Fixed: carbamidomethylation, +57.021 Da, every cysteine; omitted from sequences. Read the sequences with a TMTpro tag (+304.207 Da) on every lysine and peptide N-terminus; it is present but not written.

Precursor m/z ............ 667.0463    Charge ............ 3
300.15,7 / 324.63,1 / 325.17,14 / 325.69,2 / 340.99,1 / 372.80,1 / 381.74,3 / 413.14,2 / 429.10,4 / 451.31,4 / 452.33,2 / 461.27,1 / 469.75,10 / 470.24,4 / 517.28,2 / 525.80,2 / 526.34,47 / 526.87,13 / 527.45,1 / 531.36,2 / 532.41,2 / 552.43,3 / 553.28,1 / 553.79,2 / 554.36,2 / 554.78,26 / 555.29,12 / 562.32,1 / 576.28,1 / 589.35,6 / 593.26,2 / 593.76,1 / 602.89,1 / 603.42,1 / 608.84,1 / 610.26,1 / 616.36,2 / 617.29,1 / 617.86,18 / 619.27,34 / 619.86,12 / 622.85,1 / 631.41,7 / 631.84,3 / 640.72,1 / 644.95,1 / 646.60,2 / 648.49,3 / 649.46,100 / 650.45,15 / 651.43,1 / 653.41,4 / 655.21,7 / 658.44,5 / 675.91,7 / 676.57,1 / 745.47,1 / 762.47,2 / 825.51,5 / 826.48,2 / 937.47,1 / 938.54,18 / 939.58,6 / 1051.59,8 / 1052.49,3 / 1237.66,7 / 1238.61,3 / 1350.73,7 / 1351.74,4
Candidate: EDFEILGELPTK - 99%
PTMs: only the fixed ones | Theoretical neutral mass: 1998.1171 Da | Matched intensity: 70% | Protein match: Alanine--tRNA ligase (alaS, A0A291Q3J4) | Location: 215-226 | Measured neutral mass: 1998.117 Da
Peak assignments:
mz,ion
325.17,y3++
381.74,y4++
451.31,y1
469.75,b5++
526.34,b6++
552.43,y2
553.28,y2 isotope
554.78,b7++
619.27,b8++
631.41,y3-H2O
649.46,y3
650.45,y3 isotope
675.91,b9++
762.47,y4
825.51,b4
826.48,b4 isotope
938.54,b5
939.58,b5 isotope
1051.59,b6
1052.49,b6 isotope
1237.66,b8
1238.61,b8 isotope
1350.73,b9
1351.74,b9 isotope

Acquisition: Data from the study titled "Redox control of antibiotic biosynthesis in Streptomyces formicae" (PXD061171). The origin of the sample is Streptomyces formicae. Sample details: material: whole-cell biomass; medium: SFM agar; time: 5 days growth. Enzyme used for proteolysis: trypsin. Instrument used: Orbitrap Eclipse. Fragmentation used: CID. The fragment scans are low resolution (about ±0.5 m/z).